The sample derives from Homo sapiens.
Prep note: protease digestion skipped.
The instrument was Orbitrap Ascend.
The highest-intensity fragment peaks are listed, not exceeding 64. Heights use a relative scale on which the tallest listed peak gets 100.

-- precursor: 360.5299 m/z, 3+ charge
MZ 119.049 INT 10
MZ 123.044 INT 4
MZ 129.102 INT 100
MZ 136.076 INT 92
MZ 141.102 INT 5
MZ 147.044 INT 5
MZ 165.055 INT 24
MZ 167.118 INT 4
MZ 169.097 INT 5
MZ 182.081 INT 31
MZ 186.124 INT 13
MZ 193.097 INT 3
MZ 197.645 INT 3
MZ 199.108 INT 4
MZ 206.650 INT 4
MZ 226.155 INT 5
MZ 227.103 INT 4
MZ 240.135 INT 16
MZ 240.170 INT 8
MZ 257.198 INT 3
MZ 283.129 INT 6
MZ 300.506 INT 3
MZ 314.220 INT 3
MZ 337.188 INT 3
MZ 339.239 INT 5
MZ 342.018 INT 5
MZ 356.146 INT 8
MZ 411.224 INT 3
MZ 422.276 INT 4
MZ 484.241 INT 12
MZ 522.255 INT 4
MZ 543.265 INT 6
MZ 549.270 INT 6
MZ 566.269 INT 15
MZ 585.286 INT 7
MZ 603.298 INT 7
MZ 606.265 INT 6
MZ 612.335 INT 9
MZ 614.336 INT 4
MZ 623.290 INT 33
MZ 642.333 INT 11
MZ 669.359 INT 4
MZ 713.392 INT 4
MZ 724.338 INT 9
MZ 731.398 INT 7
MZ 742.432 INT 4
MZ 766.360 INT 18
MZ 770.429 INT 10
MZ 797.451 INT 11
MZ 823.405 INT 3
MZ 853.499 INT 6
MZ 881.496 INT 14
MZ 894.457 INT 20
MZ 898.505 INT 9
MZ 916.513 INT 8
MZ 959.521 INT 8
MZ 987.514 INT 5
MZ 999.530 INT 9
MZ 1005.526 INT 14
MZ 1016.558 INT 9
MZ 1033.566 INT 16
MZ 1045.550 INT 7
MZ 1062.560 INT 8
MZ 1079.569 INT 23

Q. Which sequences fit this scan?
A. GKKPEEKTY - high

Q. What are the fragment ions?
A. immonium Y (136.08); b2-NH3 (169.10); y1 (182.08); b2 (186.12); y2 (283.13); b3 (314.22); int PEE (356.15); y3 (411.22); int KPEE (484.24); y4-H2O (522.26); int PEEKT (585.29); b6 (669.36); y6 (766.36); b7 (797.45); y7 (894.46); b8 (898.51); y8-NH3 (1005.53); precursor (1079.57)
Likely also present: KKVTGGRNGY (3+, m/z 360.54): b2 (257.20); y5 (566.27); y6 (623.29); y7 (724.34); y8 (823.41)